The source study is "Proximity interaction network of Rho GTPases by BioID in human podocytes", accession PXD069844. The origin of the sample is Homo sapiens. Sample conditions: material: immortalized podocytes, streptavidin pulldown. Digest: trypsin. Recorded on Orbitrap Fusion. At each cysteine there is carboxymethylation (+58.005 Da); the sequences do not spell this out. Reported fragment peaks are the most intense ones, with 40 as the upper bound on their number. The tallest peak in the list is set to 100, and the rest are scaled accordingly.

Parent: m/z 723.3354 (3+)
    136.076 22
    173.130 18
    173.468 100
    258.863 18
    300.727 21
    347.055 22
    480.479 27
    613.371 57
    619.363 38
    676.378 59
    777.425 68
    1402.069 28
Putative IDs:
1) IEEDRCSNSADITGPSFIR	toss-up, 60%
What each peak is: 777.425 y7, 676.378 y6, 619.363 y5